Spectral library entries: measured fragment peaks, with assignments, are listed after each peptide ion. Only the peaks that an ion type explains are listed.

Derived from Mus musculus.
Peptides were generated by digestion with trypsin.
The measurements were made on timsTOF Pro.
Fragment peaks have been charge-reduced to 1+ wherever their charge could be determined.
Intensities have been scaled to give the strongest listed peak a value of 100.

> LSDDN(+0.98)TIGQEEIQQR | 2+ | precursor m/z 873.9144
431.17(12) b4
431.23(20) y3
544.31(3) y4
619.25(4) a6
629.24(10) b6-H2O
647.25(16) b6
673.37(8) y5
732.34(4) a7
760.33(4) b7
802.40(14) y6
945.41(6) b9
987.49(77) y8
1100.56(25) y9
1201.61(3) y10
1316.65(5) y11
1546.71(4) y13
1746.81(100) parent
Estimated confidence: confident, 99%

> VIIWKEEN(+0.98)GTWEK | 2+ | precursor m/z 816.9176
258.14(2) y2-H2O
326.24(2) b3
512.32(3) b4
620.30(6) y5
710.84(7) y11^2
718.30(2) y6-NH3
735.32(3) y6
898.51(2) b7
993.42(7) y8
1121.51(1) y9
1307.59(9) y10
1339.67(5) b11-H2O
1420.67(2) y11
1515.76(1) y12-H2O
1632.82(100) parent
Estimated confidence: confident, 98%